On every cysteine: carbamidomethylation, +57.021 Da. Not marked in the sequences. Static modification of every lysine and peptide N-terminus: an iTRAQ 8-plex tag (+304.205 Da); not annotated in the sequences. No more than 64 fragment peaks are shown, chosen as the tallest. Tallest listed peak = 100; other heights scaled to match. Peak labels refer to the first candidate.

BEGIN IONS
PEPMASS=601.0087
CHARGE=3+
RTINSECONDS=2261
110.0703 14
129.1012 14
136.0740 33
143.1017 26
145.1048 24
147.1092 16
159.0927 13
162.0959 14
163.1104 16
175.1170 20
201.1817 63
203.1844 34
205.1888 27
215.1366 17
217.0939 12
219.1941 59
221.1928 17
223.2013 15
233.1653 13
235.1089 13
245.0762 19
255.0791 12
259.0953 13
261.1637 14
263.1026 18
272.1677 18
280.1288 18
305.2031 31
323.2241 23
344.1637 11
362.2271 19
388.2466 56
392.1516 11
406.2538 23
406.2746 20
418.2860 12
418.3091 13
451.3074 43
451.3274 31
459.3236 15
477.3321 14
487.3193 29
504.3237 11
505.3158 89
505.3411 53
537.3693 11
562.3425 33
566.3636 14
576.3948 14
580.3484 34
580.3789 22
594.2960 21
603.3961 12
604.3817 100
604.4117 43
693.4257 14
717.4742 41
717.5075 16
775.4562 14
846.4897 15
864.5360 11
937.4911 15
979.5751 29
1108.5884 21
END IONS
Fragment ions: y1 = 451.3274, y2 = 580.3484, y3 = 693.4257, y5 = 937.4911, b1 = 406.2538, b2 = 505.3411, b3 = 604.4117, b4 = 717.4742, b5 = 864.5360, b6 = 979.5751, b7 = 1108.5884, y2-H2O = 562.3425, b2-H2O = 487.3193, a2 = 477.3321, a3 = 576.3948, cleaved tag = 305.2031
Likeliest peptide: TVVLFDEIEK (99%)
Modified residues: only the fixed ones | Monoisotopic mass: 1800.0494 Da | Cleavages seen: 9 of 9 | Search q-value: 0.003 | Observed mass: 1800.004 Da | Specificity: one end was not made by the enzyme | Residues whose order the peaks leave open: none

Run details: The sample under study is from Arachis hypogaea. Proteomic identification and quantitation of peanut shells under different treatment conditions. Samples were iTRAQ-labelled, pooled into two multiplexed sets, and each set was separated into high-pH reversed-phase fractions analysed by LC-MS/MS. Recorded for this sample: run type: fraction series; material: shell; extract: high-pH reversed-phase peptide fraction; itraq channels: mixed treatment conditions. Enzymatic digestion was performed using trypsin. The instrument in this experiment was TripleTOF 5600.